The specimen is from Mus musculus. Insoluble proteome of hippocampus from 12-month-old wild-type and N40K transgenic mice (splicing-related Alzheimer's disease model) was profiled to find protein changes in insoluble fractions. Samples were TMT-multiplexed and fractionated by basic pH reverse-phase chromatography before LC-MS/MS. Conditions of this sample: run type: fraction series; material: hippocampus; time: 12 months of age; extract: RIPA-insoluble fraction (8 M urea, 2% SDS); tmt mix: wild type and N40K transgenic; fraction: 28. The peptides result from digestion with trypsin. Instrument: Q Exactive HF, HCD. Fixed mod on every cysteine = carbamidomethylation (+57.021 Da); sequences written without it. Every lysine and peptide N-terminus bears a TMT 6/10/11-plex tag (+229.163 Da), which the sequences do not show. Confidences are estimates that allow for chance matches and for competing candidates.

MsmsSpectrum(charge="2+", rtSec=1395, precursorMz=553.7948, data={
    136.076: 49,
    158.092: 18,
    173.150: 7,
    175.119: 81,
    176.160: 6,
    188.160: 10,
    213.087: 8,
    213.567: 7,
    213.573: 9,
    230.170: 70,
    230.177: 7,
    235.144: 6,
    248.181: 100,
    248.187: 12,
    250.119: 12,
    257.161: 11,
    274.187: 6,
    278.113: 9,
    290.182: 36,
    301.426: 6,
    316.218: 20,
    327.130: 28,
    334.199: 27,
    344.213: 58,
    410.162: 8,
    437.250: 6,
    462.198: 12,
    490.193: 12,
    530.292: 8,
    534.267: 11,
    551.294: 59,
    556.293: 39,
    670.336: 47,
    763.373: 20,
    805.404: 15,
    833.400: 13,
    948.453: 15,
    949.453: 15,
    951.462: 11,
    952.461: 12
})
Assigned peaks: {"175.119": "y1 +R", "274.187": "y2 +V", "437.250": "y3 +Y", "551.294": "y4 +N", "763.373": "y6 +PD", "344.213": "b1 +N", "556.293": "b3 +PD", "670.336": "b4 +N", "833.400": "b5 +Y", "158.092": "y1-17", "257.161": "y2-17", "534.267": "y4-17", "316.218": "a1", "805.404": "a5", "213.087": "int PD", "250.119": "int NY-28", "278.113": "int NY", "327.130": "int PDN", "490.193": "int PDNY", "136.076": "imm. Y", "230.170": "intact tag"}
Proposed peptide: NPDNYVR
Confidence in the match: confident
Molecular formula: C45[13C]4H76N13[15N]O15 | Precursor error: +2.8 ppm | Backbone bonds with an ion: 5 of 6 | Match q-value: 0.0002 | Protein match: DDB1- and CUL4-associated factor 13 (Dcaf13, Q6PAC3) | Location: 9-15 | Species: Mus musculus